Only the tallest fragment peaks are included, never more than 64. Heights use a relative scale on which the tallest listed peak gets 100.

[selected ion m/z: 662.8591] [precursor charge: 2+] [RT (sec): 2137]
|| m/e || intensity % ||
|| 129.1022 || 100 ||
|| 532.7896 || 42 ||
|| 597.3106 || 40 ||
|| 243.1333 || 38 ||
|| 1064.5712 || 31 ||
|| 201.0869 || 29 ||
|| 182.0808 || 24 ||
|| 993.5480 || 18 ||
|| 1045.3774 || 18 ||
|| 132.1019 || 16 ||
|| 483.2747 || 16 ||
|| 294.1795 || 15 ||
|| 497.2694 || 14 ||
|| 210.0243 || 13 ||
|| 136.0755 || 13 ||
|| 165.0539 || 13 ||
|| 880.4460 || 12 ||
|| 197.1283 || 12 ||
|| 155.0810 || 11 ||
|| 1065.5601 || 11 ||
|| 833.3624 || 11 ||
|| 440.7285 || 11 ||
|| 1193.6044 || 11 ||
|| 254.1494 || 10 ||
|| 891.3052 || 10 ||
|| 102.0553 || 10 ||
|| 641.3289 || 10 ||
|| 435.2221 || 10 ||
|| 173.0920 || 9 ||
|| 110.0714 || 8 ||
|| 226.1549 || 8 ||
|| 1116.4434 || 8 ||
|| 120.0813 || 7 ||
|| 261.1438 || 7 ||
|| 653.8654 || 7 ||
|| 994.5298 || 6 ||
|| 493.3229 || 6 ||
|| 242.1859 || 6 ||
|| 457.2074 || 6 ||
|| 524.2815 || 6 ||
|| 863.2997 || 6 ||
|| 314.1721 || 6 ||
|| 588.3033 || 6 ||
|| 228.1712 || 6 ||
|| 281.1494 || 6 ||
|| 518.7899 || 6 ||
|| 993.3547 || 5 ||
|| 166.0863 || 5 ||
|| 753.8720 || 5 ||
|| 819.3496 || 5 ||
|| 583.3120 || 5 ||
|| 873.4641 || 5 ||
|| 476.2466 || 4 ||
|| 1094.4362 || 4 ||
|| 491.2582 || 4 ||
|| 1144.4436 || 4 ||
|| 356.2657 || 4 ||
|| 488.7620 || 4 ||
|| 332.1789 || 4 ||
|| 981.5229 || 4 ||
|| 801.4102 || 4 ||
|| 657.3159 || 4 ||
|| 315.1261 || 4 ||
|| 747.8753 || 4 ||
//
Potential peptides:
* KKVHEEEIAEL, probability 0.99
Modified residues: none
Chemical formula: C58H97N15O20
Backbone bonds with an ion: 6 of 10
Protein's organism: Homo sapiens
Measured neutral mass: 1323.704 Da
Peak labels:
ion	m/z
immonium E	102.0553
immonium H	110.0714
y1	132.1019
y2-H2O	243.1333
y2	261.1438
y3-H2O	314.1721
y3	332.1789
b3	356.2657
b7++	440.7285
b8-NH3++	488.7620
b4	493.3229
b8++	497.2694
b9-NH3++	524.2815
b9++	532.7896
b10-H2O++	588.3033
b10++	597.3106
b7	880.4460
b8	993.5480
b9	1064.5712
b10	1193.6044

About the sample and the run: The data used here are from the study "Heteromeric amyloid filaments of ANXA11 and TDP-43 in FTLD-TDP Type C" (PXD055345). The sample was prepared from Homo sapiens. Sample conditions: material: prefrontal cortex, sarkosyl-insoluble filament extract; clinical group: FTLD-TDP type C; extract: sarkosyl-insoluble, chymotrypsin digest; fraction: 4. The protein sample was treated with chymotrypsin for digestion. Fragmentation: HCD; instrument: Q Exactive Plus.